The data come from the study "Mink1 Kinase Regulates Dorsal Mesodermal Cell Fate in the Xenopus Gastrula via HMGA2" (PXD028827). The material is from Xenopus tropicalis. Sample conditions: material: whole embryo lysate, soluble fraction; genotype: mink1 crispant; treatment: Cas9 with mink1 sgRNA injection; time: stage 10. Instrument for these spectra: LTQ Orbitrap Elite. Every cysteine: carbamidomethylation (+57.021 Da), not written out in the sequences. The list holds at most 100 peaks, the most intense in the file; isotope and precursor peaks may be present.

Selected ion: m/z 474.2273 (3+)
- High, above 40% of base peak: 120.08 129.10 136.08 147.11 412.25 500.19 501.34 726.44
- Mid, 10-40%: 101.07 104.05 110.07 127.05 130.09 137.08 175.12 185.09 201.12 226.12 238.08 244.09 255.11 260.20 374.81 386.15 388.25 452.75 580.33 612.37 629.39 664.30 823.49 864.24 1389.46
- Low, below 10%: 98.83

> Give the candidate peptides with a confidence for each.
S(+79.97)GQMNPPQIQLK
Confidence in the match: 99%

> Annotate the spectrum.
500.19: b5-H3PO4
129.10: y1-H2O
726.44: y6
501.34: y4
412.25: y7++
147.11: y1
255.11: b3-H3PO4
612.37: y5-NH3
260.20: y2
101.07: Imm-Q
127.05: b2-H3PO4
823.49: y7
130.09: y1-NH3
629.39: y5
226.12: internal PQ
388.25: y3
386.15: b4-H3PO4
104.05: Imm-M
580.33: internal PQIQL

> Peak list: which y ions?
y1, y2, y3, y4, y5, y6 and y7.

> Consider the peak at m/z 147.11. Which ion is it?
The ion y1 accounts for m/z 147.11: the last residue (K), charge 1+.